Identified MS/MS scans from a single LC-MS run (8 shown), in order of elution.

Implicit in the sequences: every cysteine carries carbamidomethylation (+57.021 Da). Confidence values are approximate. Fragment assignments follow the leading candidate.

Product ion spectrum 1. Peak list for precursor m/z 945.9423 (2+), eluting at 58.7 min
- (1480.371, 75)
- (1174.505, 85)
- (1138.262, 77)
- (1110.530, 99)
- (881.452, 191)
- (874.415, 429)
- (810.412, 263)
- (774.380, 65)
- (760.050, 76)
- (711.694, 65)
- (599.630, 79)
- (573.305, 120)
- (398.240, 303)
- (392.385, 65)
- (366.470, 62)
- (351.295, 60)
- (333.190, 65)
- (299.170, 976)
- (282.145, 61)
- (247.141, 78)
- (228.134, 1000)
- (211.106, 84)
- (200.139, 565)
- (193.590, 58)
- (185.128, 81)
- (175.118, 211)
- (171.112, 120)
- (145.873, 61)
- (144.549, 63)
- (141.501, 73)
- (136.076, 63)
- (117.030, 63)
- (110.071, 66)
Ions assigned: 171.112 -> int(AV) | 175.118 -> y_1 | 185.128 -> int(IA) | 200.139 -> a_2 | 211.106 -> b_2-NH3 | 228.134 -> b_2 | 282.145 -> b_3-NH3 | 299.170 -> b_3 | 398.240 -> b_4 | 573.305 -> y_5 | 774.380 -> b_8 | 874.415 -> y_8 | 881.452 -> y_9-CH4SO | 1110.530 -> y_12-CH4SO
Possible identities:
1) NIAVMTSGGDAPGM(+15.99)NANVR (prob. 0.85)
2) anything else (prob. 0.15)
PTMs: oxidation on M14
Bond coverage: 7 of 18
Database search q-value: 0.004
Order not fixed by the main ion series: N1-I2, M5-G8, G9-A11, P12-M14, N15-V18

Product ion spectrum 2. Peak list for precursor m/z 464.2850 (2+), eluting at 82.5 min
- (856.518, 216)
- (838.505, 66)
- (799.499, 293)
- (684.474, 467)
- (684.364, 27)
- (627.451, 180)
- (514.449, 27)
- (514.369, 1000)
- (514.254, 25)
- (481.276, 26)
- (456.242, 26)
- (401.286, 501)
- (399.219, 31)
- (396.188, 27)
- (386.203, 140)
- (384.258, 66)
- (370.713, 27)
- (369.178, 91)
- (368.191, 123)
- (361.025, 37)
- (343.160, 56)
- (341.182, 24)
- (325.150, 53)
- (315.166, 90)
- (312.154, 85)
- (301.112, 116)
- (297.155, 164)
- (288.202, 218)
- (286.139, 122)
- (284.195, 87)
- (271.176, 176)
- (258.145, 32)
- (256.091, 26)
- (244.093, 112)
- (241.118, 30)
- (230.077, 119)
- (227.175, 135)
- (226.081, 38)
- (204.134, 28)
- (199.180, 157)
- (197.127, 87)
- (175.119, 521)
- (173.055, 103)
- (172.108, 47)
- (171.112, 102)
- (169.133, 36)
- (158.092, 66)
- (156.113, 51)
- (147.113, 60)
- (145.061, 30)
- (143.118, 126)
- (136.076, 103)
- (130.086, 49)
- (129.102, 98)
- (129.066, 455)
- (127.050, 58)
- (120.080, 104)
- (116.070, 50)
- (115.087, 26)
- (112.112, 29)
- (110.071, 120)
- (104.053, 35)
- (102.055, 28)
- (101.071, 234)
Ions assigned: 101.071 -> a_2 | 129.066 -> b_2 | 143.118 -> int(GL-CO) | 145.061 -> int(GD-CO) | 158.092 -> y_1-NH3 | 171.112 -> int(GL) | 173.055 -> int(GD) | 175.119 -> y_1 | 199.180 -> int(LL-CO) | 226.081 -> b_3-H2O | 227.175 -> int(LL) | 230.077 -> int(GDG) | 244.093 -> b_3 | 271.176 -> y_2-NH3 | 284.195 -> int(GLL) | 286.139 -> int(DGL) | 288.202 -> y_2 | 301.112 -> b_4 | 343.160 -> int(GDGL) | 384.258 -> y_3-NH3 | 396.188 -> b_5-H2O | 401.286 -> y_3 | 514.369 -> y_4 | 627.451 -> y_5 | 684.474 -> y_6 | 799.499 -> y_7 | 838.505 -> y_8-H2O | 856.518 -> y_8
Possible identities:
1) AGDGLLLIR (prob. 0.99)
PTMs: none
Bond coverage: 8 of 8
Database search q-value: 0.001
Order not fixed by the main ion series: none

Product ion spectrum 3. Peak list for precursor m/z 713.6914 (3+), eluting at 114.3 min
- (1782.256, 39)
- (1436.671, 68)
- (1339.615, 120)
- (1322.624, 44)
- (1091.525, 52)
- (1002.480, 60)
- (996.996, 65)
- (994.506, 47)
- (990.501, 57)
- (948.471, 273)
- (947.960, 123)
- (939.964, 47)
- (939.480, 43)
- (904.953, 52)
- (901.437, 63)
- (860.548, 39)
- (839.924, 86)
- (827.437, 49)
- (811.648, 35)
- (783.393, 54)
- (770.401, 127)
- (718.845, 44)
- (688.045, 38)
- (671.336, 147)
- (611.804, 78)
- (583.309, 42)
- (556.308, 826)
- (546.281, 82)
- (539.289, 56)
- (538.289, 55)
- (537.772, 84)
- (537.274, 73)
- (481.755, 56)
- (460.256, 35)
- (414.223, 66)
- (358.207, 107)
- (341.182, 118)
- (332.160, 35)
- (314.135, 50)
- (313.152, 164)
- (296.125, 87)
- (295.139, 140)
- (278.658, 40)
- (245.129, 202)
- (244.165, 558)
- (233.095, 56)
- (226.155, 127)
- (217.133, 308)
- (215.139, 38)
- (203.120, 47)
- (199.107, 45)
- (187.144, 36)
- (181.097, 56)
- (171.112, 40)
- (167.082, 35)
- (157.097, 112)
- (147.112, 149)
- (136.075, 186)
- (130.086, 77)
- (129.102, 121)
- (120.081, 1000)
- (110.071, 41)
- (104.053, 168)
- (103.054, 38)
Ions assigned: 104.053 -> immonium M | 120.081 -> immonium F | 129.102 -> y_1-H2O | 130.086 -> y_1-NH3 | 136.075 -> immonium Y | 147.112 -> y_1 | 171.112 -> int(PT-CO) | 181.097 -> int(PT-H2O) | 199.107 -> int(PT) | 217.133 -> a_2 | 226.155 -> y_2-H2O | 233.095 -> int(TM) | 244.165 -> y_2 | 245.129 -> b_2 | 278.658 -> y_5++ | 295.139 -> int(PTN-H2O) | 296.125 -> int(PSE-H2O) | 313.152 -> int(PTN) | 314.135 -> int(PSE) | 332.160 -> b_3 | 341.182 -> y_3-NH3 | 358.207 -> y_3 | 414.223 -> b_7++ | 538.289 -> y_5-H2O | 539.289 -> y_5-NH3 | 556.308 -> y_5 | 671.336 -> y_6 | 770.401 -> y_7 | 783.393 -> y_13++ | 827.437 -> b_7 | 839.924 -> y_14++ | 901.437 -> y_8 | 947.960 -> y_16++ | 996.996 -> b_17++ | 1002.480 -> y_9
Possible identities:
1) FPSEIRPFYTMVDPTNPK (prob. 0.98)
PTMs: none
Bond coverage: 13 of 17
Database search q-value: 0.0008
Order not fixed by the main ion series: F1-P2, R6-P7, F8-Y9, P14-T15

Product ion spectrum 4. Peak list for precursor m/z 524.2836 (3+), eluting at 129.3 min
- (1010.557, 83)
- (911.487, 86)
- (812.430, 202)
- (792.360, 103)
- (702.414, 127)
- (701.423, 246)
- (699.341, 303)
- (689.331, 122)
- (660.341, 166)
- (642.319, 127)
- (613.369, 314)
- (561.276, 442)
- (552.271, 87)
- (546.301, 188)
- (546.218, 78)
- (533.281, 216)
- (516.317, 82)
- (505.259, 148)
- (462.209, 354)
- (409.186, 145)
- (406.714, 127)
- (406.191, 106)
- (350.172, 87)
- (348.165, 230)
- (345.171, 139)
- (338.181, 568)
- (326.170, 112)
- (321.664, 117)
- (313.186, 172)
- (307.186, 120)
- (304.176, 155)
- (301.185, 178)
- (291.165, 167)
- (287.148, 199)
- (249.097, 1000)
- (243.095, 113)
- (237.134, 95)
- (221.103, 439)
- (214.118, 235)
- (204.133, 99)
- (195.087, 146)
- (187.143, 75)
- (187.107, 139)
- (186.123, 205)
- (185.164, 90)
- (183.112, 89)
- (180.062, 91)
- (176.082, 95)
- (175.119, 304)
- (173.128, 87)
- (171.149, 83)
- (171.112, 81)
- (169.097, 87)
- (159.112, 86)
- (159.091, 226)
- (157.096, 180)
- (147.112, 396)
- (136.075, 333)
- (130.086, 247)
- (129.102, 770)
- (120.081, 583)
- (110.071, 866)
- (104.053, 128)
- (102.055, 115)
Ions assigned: 110.071 -> immonium H | 129.102 -> y_1-H2O | 130.086 -> y_1-NH3 | 147.112 -> y_1 | 171.112 -> int(IG) | 186.123 -> y_2-H2O | 187.107 -> y_2-NH3 | 195.087 -> y_4-NH3++ | 204.133 -> y_2 | 214.118 -> int(VN) | 221.103 -> a_2 | 237.134 -> int(HV) | 249.097 -> b_2 | 291.165 -> y_3 | 313.186 -> int(VNV) | 321.664 -> y_6++ | 348.165 -> b_3 | 350.172 -> y_7++ | 406.191 -> y_4 | 406.714 -> y_8++ | 462.209 -> b_4 | 505.259 -> y_5 | 533.281 -> a_5 | 561.276 -> b_5 | 642.319 -> y_6 | 660.341 -> b_6 | 699.341 -> y_7 | 812.430 -> y_8 | 911.487 -> y_9 | 1010.557 -> y_10
Possible identities:
1) (-17.03)-QHVNVVVIGHVDSGK (prob. 0.99)
PTMs: cyclisation to pyroglutamate on the N-terminus
Bond coverage: 13 of 14
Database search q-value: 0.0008
Order not fixed by the main ion series: Q1-H2

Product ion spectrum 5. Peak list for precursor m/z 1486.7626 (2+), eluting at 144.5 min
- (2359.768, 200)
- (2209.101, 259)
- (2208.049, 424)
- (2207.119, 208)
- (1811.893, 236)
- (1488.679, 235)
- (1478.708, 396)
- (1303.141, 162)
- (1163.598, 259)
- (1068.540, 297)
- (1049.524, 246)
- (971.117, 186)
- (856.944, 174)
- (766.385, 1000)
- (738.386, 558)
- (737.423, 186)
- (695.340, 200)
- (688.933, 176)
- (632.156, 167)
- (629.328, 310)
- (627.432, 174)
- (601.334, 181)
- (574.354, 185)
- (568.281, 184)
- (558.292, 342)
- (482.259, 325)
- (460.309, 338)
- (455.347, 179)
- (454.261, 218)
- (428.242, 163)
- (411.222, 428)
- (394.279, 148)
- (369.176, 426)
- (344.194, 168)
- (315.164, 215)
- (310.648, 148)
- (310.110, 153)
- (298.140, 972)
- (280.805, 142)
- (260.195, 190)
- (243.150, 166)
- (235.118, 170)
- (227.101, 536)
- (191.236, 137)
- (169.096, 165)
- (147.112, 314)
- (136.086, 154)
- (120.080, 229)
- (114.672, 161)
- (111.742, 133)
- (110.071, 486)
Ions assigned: 110.071 -> immonium H | 120.080 -> immonium F | 147.112 -> y_1 | 169.096 -> b_2 | 227.101 -> int(PE) | 235.118 -> int(HP) | 260.195 -> y_2 | 298.140 -> b_3 | 315.164 -> int(NSI) | 369.176 -> b_4 | 411.222 -> int(PEAL) | 454.261 -> a_5 | 460.309 -> y_4 | 482.259 -> b_5 | 558.292 -> int(PEALF) | 574.354 -> y_5 | 601.334 -> a_6 | 629.328 -> b_6 | 737.423 -> y_6 | 738.386 -> a_7 | 766.385 -> b_7 | 1049.524 -> b_10 | 1068.540 -> y_9 | 1163.598 -> y_22-H2O++ | 2207.119 -> y_21
Possible identities:
1) APEALFHPSVLGLESAGIDETTYNSILK (prob. 0.90)
PTMs: none
Bond coverage: 13 of 27
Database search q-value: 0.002
Order not fixed by the main ion series: A1-P2, P8-V10, L11-D19, E20-T22, S25-I26

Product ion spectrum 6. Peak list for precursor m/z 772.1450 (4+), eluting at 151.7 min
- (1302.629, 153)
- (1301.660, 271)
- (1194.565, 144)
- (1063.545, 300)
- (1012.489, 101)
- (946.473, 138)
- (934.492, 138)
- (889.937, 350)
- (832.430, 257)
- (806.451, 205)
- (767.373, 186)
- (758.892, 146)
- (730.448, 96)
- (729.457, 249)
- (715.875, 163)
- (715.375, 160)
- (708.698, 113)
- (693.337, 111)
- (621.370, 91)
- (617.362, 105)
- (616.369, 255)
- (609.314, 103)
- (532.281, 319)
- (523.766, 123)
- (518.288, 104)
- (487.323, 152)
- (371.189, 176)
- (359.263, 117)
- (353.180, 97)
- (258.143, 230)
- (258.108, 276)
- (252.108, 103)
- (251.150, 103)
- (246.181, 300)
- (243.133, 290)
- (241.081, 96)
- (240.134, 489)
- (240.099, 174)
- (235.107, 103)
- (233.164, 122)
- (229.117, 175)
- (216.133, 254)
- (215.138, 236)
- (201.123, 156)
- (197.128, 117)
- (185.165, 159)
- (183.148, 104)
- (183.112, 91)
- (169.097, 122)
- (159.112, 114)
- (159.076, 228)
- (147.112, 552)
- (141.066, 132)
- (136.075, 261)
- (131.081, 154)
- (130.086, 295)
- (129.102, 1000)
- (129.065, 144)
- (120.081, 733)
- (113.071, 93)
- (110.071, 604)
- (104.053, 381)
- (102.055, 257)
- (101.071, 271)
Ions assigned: 101.071 -> immonium Q | 102.055 -> immonium E | 104.053 -> immonium M | 110.071 -> immonium H | 120.081 -> immonium F | 129.102 -> y_1-H2O | 130.086 -> y_1-NH3 | 131.081 -> a_2 | 141.066 -> b_2-H2O | 147.112 -> y_1 | 159.076 -> b_2 | 183.112 -> int(TV-H2O) | 201.123 -> int(TV) | 215.138 -> int(LE-CO) | 216.133 -> int(SK) | 229.117 -> int(LD) | 235.107 -> int(FS) | 240.099 -> int(EQ-H2O) | 240.134 -> b_3-H2O | 243.133 -> int(LE) | 246.181 -> y_2 | 251.150 -> int(LH) | 252.108 -> int(HN) | 258.108 -> int(EQ) | 258.143 -> b_3 | 353.180 -> int(EQL-H2O) | 359.263 -> y_3 | 371.189 -> int(EQL) | 487.323 -> y_4 | 616.369 -> y_5 | 621.370 -> b_6 | 715.375 -> y_12++ | 715.875 -> y_12++ iso1 | 729.457 -> y_6 | 758.892 -> y_13++ | 806.451 -> b_8 | 832.430 -> y_14++ | 889.937 -> y_15++ | 946.473 -> y_16++ | 1301.660 -> y_11
Possible identities:
1) GTVLLHNAKEMLDFSKGEEEQLEQIVK (prob. 0.90)
PTMs: none
Bond coverage: 16 of 26
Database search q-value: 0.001
Order not fixed by the main ion series: G1-T2, L4-H6, N7-A8, K9-M11, G17-Q21

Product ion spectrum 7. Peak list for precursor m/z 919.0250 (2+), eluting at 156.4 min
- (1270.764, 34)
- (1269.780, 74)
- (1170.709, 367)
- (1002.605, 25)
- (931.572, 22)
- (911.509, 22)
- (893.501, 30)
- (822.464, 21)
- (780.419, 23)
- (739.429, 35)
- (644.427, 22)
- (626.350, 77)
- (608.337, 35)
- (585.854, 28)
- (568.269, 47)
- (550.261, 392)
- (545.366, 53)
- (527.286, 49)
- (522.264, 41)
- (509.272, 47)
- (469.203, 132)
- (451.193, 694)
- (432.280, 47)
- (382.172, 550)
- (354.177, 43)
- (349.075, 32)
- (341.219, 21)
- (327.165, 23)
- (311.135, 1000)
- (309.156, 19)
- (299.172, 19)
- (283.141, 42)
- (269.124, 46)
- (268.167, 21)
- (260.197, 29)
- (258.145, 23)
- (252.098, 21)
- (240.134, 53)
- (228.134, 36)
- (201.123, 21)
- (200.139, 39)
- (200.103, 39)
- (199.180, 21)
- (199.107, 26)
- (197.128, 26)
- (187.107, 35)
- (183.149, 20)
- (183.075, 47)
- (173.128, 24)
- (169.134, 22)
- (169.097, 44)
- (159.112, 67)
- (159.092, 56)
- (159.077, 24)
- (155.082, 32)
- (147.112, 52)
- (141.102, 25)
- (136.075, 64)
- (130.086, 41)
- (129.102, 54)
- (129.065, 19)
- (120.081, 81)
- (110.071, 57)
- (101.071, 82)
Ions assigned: 101.071 -> immonium Q | 129.102 -> y_1-H2O | 130.086 -> y_1-NH3 | 141.102 -> int(PA-CO) | 147.112 -> y_1 | 155.082 -> a_2 | 159.077 -> int(AS) | 159.112 -> int(SV-CO) | 169.097 -> int(PA) | 169.134 -> int(VP-CO) | 173.128 -> int(SL-CO) | 183.075 -> b_2 | 187.107 -> int(SV) | 197.128 -> int(VP) | 200.103 -> int(AQ) | 201.123 -> int(SL) | 240.134 -> int(PAA) | 258.145 -> int(ASV) | 260.197 -> y_2 | 268.167 -> int(VPA) | 283.141 -> a_3 | 311.135 -> b_3 | 327.165 -> int(PAAS) | 354.177 -> a_4 | 382.172 -> b_4 | 432.280 -> y_4 | 451.193 -> b_5-H2O | 469.203 -> b_5 | 545.366 -> y_5 | 550.261 -> b_6-H2O | 568.269 -> b_6 | 585.854 -> y_12++ | 644.427 -> y_6 | 931.572 -> y_9 | 1002.605 -> y_10 | 1170.709 -> y_12 | 1269.780 -> y_13
Possible identities:
1) (-17.03)-QAQASVVPAASSLVITALK (prob. 0.99)
PTMs: cyclisation to pyroglutamate on the N-terminus
Bond coverage: 13 of 18
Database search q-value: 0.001
Order not fixed by the main ion series: Q1-A2, P8-A9, S11-L13, T16-A17

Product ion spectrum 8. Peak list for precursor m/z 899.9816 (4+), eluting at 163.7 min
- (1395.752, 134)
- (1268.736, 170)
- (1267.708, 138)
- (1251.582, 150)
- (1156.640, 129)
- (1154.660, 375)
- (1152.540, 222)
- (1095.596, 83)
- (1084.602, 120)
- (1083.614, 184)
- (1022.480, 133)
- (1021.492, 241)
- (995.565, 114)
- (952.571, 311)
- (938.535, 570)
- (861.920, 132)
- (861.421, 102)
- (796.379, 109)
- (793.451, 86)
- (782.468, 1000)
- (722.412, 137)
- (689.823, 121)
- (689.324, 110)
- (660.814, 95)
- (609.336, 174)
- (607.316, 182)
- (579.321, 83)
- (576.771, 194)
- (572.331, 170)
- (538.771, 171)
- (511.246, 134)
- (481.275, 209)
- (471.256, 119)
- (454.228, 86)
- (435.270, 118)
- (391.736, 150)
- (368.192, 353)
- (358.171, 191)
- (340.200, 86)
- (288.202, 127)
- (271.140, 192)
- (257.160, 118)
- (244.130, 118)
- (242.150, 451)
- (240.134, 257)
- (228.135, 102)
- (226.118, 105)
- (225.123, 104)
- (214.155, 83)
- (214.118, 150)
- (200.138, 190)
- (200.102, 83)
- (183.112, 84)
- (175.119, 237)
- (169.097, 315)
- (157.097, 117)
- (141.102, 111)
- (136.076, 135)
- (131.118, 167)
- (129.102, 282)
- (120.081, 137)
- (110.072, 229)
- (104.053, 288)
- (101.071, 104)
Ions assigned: 101.071 -> immonium Q | 104.053 -> immonium M | 110.072 -> immonium H | 120.081 -> immonium F | 129.102 -> int(GV-CO) | 141.102 -> int(PA-CO) | 157.097 -> int(GV) | 169.097 -> int(PA) | 175.119 -> y_1 | 200.102 -> int(AQ) | 200.138 -> int(QV-CO) | 214.118 -> int(VN) | 214.155 -> a_2 | 225.123 -> b_2-NH3 | 226.118 -> int(VSG-H2O) | 228.135 -> int(QV) | 240.134 -> int(PAA) | 242.150 -> b_2 | 244.130 -> int(VSG) | 271.140 -> int(GVN) | 288.202 -> y_2 | 358.171 -> int(SGVN) | 368.192 -> int(PAAQ) | 391.736 -> y_6++ | 435.270 -> y_3 | 481.275 -> int(PAAQL) | 511.246 -> b_9++ | 572.331 -> y_4 | 576.771 -> b_10++ | 579.321 -> a_5 | 607.316 -> b_5 | 609.336 -> int(PAAQLQ) | 660.814 -> b_12-H2O++ | 689.324 -> b_13-H2O++ | 689.823 -> b_13-NH3++ | 782.468 -> y_6 | 796.379 -> b_15-NH3++ | 861.421 -> b_16++ | 861.920 -> b_16++ iso1 | 938.535 -> y_17++ | 952.571 -> y_8 | 1021.492 -> b_9 | 1083.614 -> y_9 | 1152.540 -> b_10 | 1154.660 -> y_10
Possible identities:
1) LQVEHPTSEMVSGVNLPAAQLQIAMGIPLHFIR (prob. 0.90)
PTMs: none
Bond coverage: 13 of 32
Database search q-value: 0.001
Order not fixed by the main ion series: L1-Q2, V3-H5, P6-E9, V11-L16, P17-I23, G26-I27, P28-L29

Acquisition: This sample is of Saccharomycopsis capsularis origin. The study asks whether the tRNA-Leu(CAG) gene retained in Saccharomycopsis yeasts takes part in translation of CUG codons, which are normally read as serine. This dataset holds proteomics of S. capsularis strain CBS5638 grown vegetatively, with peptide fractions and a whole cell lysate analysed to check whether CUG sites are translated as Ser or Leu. Proteins were digested with trypsin. Mass spectrometer: Q Exactive. Fragmentation method: HCD.